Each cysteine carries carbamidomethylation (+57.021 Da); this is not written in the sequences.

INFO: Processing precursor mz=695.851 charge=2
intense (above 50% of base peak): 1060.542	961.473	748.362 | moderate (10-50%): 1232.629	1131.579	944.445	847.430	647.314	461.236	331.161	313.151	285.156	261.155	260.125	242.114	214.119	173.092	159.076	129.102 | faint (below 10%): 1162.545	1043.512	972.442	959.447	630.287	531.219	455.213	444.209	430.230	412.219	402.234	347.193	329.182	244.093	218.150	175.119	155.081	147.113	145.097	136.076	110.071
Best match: SATAVNVTWNEAK - very high, 99%
Mods: none | Calculated mass: 1389.6888 Da | Matched intensity: 92% | Measured neutral mass: 1389.687 Da | Specificity: one end was not made by the enzyme | Residues whose order the peaks leave open: S1-A2
Interpreted peaks: 147.113 = y1 | 218.150 = y2 | 347.193 = y3 | 461.236 = y4 | 647.314 = y5 | 748.362 = y6 | 847.430 = y7 | 961.473 = y8 | 1060.542 = y9 | 1131.579 = y10 | 1232.629 = y11 | 159.076 = b2 | 260.125 = b3 | 331.161 = b4 | 430.230 = b5 | 129.102 = y1-H2O | 329.182 = y3-H2O | 444.209 = y4-NH3 | 630.287 = y5-NH3 | 944.445 = y8-NH3 | 1043.512 = y9-NH3 | 242.114 = b3-H2O | 313.151 = b4-H2O | 412.219 = b5-H2O | 402.234 = a5 | 145.097 = internal-AT-CO | 155.081 = internal-AT-H2O | 173.092 = internal-AT | 214.119 = internal-VN | 244.093 = internal-NE | 285.156 = internal-AVN | 531.219 = internal-TWNE

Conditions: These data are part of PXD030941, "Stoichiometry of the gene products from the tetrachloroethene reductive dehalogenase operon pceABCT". Cell-free extracts and soluble and membrane fractions from cultures grown on H2 with tetrachloroethene were analysed by discovery shotgun proteomics. These runs guided peptide selection for a targeted, heavy-peptide quantification. Digestion was done with trypsin. The data come from Orbitrap Exploris 480.